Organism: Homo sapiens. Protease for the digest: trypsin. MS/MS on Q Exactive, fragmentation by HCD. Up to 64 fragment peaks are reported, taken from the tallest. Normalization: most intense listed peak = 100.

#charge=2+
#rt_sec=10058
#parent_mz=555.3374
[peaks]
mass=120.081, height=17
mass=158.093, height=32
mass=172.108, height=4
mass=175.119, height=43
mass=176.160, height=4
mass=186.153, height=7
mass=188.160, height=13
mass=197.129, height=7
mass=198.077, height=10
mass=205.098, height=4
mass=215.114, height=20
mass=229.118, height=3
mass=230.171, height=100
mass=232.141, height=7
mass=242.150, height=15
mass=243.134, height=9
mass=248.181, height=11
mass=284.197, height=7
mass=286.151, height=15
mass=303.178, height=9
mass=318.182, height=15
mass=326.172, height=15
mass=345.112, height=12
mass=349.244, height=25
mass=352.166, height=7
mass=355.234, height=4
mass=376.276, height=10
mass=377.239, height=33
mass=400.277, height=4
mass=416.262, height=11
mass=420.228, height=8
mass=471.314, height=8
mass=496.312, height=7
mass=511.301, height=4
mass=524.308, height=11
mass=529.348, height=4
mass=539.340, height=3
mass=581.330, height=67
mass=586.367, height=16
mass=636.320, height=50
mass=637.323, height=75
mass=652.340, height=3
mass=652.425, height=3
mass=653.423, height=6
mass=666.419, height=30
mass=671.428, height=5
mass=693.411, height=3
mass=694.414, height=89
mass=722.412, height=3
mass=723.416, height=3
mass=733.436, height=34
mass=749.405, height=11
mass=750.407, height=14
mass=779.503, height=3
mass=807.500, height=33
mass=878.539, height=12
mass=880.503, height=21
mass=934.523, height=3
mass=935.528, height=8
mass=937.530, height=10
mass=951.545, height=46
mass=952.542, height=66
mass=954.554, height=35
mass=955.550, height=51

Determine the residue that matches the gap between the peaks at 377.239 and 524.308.
Taking the difference yields 147.069, in agreement with phenylalanine (F), residue mass 147.068.

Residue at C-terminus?
Arginine (R).

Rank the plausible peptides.
(tmt)-FFGLLAGR - firm

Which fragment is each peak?
175.119 = y1, 232.141 = y2, 303.178 = y3, 416.262 = y4, 529.348 = y5, 586.367 = y6, 733.436 = y7, 377.239 = b1, 524.308 = b2, 581.330 = b3, 694.414 = b4, 807.500 = b5, 878.539 = b6, 158.093 = y1-NH3, 215.114 = y2-NH3, 286.151 = y3-NH3, 349.244 = a1, 496.312 = a2, 666.419 = a4, 779.503 = a5, 242.150 = LAG internal, 284.197 = GLL internal, 318.182 = FGL internal, 355.234 = GLLA internal, 120.081 = F immonium, 230.171 = cleaved tag

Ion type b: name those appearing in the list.
b1, b2, b3, b4, b5 and b6.

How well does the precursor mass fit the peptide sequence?
From the calculated m/z, 555.3371, an error of +0.6 ppm follows.